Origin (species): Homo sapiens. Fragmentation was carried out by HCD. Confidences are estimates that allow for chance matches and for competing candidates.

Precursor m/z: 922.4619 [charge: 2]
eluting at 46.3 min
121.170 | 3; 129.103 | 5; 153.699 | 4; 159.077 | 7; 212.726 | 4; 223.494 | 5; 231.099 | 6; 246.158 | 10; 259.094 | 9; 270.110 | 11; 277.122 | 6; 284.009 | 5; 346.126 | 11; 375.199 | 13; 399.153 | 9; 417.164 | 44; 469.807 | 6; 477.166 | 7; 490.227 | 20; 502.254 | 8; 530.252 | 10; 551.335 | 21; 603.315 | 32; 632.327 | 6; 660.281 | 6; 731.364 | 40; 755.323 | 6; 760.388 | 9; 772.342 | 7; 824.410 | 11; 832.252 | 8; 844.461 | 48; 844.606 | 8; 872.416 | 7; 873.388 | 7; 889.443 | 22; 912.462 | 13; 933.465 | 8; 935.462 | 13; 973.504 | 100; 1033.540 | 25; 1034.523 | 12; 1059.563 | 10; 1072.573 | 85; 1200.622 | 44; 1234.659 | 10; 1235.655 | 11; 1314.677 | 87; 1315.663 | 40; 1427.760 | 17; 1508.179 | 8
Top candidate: ASEEINQVELQLDEAR 0.99
Elemental formula: C76H126N22O31; Calculated monoisotopic mass: 1842.8959 Da; Error: +7.2 ppm; Bonds covered: 12 of 15; Measured neutral mass: 1842.909 Da; Order taken from the database: A1-S2, A15-R16
Annotation:
y2 +AR: 246.158
y3 +E: 375.199
y4 +D: 490.227
y5 +L: 603.315
y6 +Q: 731.364
y7 +L: 844.461
y8 +E: 973.504
y9 +V: 1072.573
y10 +Q: 1200.622
y11 +N: 1314.677
y12 +I: 1427.760
b2 +AS: 159.077
b4 +EE: 417.164
b5 +I: 530.252
b7 +NQ: 772.342
b3-H2O: 270.110
b4-H2O: 399.153
b7-NH3: 755.323
a5: 502.254
int EE-CO: 231.099
int EE: 259.094
int SEE: 346.126